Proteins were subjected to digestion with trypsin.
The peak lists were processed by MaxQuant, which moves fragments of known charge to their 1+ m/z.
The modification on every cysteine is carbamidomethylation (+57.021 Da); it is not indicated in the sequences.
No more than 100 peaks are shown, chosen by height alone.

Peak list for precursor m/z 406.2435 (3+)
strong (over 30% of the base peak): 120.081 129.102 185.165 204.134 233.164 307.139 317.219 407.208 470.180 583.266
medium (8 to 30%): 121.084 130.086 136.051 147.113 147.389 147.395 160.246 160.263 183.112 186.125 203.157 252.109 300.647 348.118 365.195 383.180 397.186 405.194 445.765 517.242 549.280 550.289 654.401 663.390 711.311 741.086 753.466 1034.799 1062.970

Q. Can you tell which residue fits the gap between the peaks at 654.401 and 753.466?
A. The two peaks differ by 99.065; this matches valine (V), residue mass 99.068.

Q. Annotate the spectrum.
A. y2 (204.134) | y1-H2O (129.102) | a2 (185.165) | y3 (317.219) | y1 (147.113) | y8(2+) (445.765) | y6 (654.401) | y2-H2O (186.125) | y7 (753.466) | int LNH (365.195) | y1-NH3 (130.086)

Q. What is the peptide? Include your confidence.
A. {"VLNHVSHILGK": 0.99}

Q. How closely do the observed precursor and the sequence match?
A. A theoretical m/z of 406.2435 puts the error at -0.1 ppm.

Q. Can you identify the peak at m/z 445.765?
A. The signal at m/z 445.765 is annotated y8(2+): the last 8 residues (HVSHILGK), charge 2+.

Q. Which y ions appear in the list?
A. y1, y2, y3, y6, y7 and y8.

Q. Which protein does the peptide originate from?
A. SFRICE_023336 (SFRICE_023336, A0A2H1WRD4, Spodoptera frugiperda), residues 209 to 219; the same sequence is also encoded elsewhere (other genes: 2).